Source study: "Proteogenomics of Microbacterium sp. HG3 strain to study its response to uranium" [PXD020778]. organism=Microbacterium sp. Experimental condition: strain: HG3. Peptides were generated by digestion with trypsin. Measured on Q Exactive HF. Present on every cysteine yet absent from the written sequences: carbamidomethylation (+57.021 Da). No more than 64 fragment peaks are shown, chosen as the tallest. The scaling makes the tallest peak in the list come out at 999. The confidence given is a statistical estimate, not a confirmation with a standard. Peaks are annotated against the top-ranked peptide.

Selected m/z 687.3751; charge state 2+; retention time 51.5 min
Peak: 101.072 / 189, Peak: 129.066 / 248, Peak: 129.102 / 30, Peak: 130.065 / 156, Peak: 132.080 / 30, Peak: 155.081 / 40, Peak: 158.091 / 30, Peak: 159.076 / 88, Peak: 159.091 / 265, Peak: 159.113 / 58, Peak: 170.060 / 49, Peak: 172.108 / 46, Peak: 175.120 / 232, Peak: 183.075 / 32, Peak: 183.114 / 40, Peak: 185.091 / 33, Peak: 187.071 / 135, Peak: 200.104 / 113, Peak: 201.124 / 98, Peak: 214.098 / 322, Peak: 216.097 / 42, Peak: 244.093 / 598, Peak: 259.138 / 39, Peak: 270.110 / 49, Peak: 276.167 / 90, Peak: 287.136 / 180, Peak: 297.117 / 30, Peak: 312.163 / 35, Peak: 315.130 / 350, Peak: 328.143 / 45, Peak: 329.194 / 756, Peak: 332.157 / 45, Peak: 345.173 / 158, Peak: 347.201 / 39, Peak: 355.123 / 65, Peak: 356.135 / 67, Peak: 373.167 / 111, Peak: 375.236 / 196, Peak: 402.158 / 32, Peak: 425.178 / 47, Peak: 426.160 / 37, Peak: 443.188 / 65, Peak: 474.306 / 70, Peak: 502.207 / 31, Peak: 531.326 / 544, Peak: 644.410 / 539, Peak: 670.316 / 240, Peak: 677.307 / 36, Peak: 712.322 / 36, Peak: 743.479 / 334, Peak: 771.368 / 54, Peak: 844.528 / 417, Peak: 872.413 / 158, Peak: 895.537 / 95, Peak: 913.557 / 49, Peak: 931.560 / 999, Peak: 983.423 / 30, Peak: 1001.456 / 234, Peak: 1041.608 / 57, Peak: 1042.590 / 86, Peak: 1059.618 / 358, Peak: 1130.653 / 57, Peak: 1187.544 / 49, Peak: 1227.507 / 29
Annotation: 101.07 is a2 | 129.07 is b2 | 158.09 is y1-NH3 | 159.08 is internal AD-CO | 172.11 is internal AQ-CO | 175.12 is y1 | 183.11 is internal TV-H2O | 187.07 is internal AD | 200.10 is internal AQ | 201.12 is internal TV | 216.10 is a3 | 244.09 is b3 | 259.14 is y2-NH3 | 276.17 is y2 | 287.14 is a4 | 297.12 is b4-H2O | 315.13 is b4 | 375.24 is y3 | 425.18 is b5-H2O | 426.16 is b5-NH3 | 443.19 is b5 | 474.31 is y4 | 531.33 is y5 | 644.41 is y6 | 712.32 is b8-H2O | 743.48 is y7 | 844.53 is y8 | 913.56 is y9-H2O | 931.56 is y9 | 1041.61 is y10-H2O | 1042.59 is y10-NH3 | 1059.62 is y10 | 1130.65 is y11
ID: GADAQSTVIGVVTR
Probability correct: 0.99
PTMs: none; Theoretical neutral mass: 1372.7310 Da; Error: +3.3 ppm; Intensity explained: 66%; Observed mass: 1372.736 Da; Order not fixed by the main ion series: G1-A2